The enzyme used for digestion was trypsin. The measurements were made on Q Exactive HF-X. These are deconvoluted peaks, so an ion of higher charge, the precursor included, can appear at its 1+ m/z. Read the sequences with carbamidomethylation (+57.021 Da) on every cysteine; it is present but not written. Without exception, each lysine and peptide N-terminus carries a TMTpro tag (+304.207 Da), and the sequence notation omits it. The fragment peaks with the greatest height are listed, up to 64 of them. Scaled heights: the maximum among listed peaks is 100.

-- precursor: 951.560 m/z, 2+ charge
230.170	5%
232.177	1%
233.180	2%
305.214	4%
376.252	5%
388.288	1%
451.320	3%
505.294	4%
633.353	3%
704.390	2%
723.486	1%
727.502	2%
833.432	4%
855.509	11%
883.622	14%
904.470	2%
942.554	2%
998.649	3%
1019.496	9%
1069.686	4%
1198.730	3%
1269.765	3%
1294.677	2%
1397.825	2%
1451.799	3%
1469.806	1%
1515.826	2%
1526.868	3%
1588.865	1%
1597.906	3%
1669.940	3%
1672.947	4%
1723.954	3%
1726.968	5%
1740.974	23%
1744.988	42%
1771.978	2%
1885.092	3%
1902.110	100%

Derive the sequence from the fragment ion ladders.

The precursor, m/z 951.560 with charge state 2+, has neutral mass 1901.105 Da.

y ladder as read from the C-terminus, with water plus a proton (19.018) as the base:
y1 451.320: +432.302 = K(+304.21)
y2 883.622: +432.302 = K(+304.21)
y3 998.649: +115.027 = D
y4 1069.686: +71.037 = A
y5 1198.730: +129.044 = E
y6 1269.765: +71.035 = A
y7 1397.825: +128.060 = Q
y8 1526.868: +129.043 = E
End of the y ladder to MH+: 375.24 = A with the terminal +304.21

b ladder from the N-terminus, baseline proton = 1.007:
b1 376.252: +375.245 = A with the terminal +304.21
b2 505.294: +129.042 = E
b3 633.353: +128.059 = Q
b4 704.390: +71.037 = A
b5 833.432: +129.042 = E
b6 904.470: +71.038 = A
b7 1019.496: +115.026 = D
b8 1451.799: +432.303 = K(+304.21)
Gap from the last b ion to MH+ - H2O: 432.30 = K(+304.21)

The peptide assignment is AEQAEADKK, for which the calculated mass is 1901.104 Da.

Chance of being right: 99%
Fragment annotation:
  451.320 y1
  883.622 y2
  998.649 y3
  1069.686 y4
  1198.730 y5
  1269.765 y6
  1397.825 y7
  1526.868 y8
  376.252 b1
  505.294 b2
  633.353 b3
  704.390 b4
  833.432 b5
  904.470 b6
  1019.496 b7
  1451.799 b8
  942.554 precursor-H2O 2+
  1902.110 precursor
  305.214 whole tag